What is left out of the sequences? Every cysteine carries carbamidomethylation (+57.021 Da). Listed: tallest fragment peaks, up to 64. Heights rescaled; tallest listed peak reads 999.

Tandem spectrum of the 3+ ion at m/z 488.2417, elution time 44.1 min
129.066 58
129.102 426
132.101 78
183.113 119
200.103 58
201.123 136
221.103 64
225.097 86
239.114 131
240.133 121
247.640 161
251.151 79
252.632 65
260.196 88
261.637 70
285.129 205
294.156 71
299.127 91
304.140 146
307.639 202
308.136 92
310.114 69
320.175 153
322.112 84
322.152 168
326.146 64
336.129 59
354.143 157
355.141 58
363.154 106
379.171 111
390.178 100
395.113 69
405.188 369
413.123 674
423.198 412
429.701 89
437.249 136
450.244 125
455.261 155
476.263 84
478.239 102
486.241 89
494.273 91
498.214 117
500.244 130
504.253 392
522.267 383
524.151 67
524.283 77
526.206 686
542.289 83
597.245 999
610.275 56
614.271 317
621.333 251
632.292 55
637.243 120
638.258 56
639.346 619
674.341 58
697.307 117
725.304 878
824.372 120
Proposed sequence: DCHLAQVPSHTVV (99%)
Formula: C62H99N19O20S; Monoisotopic mass: 1461.7034 Da; Intensity explained: 64%; Bonds covered: 8 of 12; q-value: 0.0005; Neutral mass: 1461.703 Da
Explained peaks: 183.113 (internal TV-H2O), 200.103 (internal AQ), 201.123 (internal TV), 221.103 (internal HT-H2O), 225.097 (internal SH), 239.114 (internal HT), 251.151 (internal HL), 299.127 (b5++), 304.140 (internal PSH-H2O), 308.136 (internal SHT-H2O), 320.175 (y6++), 322.152 (internal PSH), 326.146 (internal SHT), 363.154 (b6++), 395.113 (b3-H2O), 413.123 (b3), 423.198 (internal PSHT), 437.249 (y4-H2O), 450.244 (internal HLAQ), 455.261 (y4), 498.214 (a4), 522.267 (internal PSHTV), 524.283 (y5-H2O), 526.206 (b4), 542.289 (y5), 597.245 (b5), 621.333 (y6-H2O), 639.346 (y6), 674.341 (y12++), 697.307 (a6), 725.304 (b6), 824.372 (b7)

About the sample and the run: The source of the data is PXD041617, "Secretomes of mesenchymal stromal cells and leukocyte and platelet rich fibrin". The sample under study is from Homo sapiens. Sample conditions: material: L-PRF conditioned medium; extract: conditioned medium, 3 kDa ultrafiltration. Proteins were digested with trypsin. Instrument = LTQ Orbitrap Elite; fragmentation = HCD.